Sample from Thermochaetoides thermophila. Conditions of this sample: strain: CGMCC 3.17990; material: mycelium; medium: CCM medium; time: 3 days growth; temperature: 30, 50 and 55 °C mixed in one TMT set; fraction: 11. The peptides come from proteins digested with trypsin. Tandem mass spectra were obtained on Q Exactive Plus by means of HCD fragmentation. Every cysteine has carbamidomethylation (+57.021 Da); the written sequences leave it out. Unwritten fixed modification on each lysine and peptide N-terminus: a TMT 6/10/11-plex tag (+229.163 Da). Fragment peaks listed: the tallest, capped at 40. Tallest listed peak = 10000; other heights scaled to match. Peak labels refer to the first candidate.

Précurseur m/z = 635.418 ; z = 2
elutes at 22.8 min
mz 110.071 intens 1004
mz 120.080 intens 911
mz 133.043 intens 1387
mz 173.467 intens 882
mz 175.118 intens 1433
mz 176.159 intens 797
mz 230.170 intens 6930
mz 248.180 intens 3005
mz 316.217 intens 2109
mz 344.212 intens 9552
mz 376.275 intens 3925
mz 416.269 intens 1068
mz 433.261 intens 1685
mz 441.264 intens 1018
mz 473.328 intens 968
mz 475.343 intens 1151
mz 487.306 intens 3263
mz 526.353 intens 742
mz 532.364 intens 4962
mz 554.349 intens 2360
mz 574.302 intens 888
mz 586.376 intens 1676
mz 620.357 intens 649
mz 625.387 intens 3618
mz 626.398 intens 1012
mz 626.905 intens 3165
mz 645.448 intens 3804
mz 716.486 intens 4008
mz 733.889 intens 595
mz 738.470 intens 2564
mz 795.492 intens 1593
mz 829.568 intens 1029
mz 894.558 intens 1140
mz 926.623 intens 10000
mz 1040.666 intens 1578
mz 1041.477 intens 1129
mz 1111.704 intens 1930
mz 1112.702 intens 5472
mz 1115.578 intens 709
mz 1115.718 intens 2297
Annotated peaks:
ion	m/z
intact tag	230.170
a1	316.217
b1	344.212
y1	376.275
b2	441.264
y2	475.343
a3	526.353
y3	532.364
b3	554.349
b4	625.387
precursor-NH3(2+)	626.905
y4	645.448
y5	716.486
b5	738.470
b6	795.492
y6	829.568
b7	894.558
y7	926.623
What it could be: {"NPLALGVK": "very high, 99%"}
Mods: only the fixed ones
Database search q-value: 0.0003
From protein: alpha-glucosidase (CTHT_0064960, G0SG42)
Protein positions: 353-360
Organism: Chaetomium thermophilum
Residues whose order the peaks leave open: none